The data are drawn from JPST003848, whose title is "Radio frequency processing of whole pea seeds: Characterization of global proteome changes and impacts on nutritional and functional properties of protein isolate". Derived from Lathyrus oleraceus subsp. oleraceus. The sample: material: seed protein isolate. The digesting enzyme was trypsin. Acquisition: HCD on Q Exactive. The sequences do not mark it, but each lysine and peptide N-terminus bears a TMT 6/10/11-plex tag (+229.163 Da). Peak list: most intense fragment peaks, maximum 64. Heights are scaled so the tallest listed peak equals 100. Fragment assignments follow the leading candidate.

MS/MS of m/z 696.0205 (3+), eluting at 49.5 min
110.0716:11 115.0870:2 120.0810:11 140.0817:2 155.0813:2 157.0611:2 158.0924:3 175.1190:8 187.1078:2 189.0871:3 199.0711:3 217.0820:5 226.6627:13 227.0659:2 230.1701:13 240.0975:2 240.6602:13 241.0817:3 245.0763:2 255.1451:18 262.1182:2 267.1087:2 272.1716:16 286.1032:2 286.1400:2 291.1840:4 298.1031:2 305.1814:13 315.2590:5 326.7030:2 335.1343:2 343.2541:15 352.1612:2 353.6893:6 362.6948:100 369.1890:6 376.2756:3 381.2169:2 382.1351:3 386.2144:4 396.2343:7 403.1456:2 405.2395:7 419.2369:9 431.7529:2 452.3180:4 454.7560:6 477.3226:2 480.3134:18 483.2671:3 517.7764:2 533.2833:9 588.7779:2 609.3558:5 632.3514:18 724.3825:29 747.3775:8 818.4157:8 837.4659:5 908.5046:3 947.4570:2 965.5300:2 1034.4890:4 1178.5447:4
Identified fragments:
y1+	175.1190
y2+	272.1716
y3+	386.2144
y4+	533.2833
y5+	632.3514
y6+	747.3775
y7+	818.4157
y8+	947.4570
y9+	1034.4890
y11+	1178.5447
b1+	343.2541
b2+	480.3134
b2++	240.6602
b3+	609.3558
b3++	305.1814
b4+	724.3825
b4++	362.6948
b5+	837.4659
b5++	419.2369
b6+	908.5046
b6++	454.7560
b7+	965.5300
b7++	483.2671
y1-NH3+	158.0924
y2-NH3+	255.1451
y3-NH3+	369.1890
b4-H2O++	353.6893
b8-H2O++	517.7764
a1+	315.2590
a2+	452.3180
internal-SQ(+0.98)-CO	189.0871
internal-SQ(+0.98)-H2O	199.0711
internal-SQ(+0.98)	217.0820
internal-ED-H2O	227.0659
internal-ED	245.0763
internal-FN	262.1182
internal-HE	267.1087
internal-ADV	286.1400
internal-HED	382.1351
internal-SQ(+0.98)AD	403.1456
H immonium	110.0716
F immonium	120.0810
whole tag	230.1701
Candidate: LHEDLAGSSQ(+0.98)ADVFNPR, near certain
Molecular formula: C87[13C]4H141N24[15N]O31 | Precursor error: +3.2 ppm | Cleavages seen: 16 of 16 | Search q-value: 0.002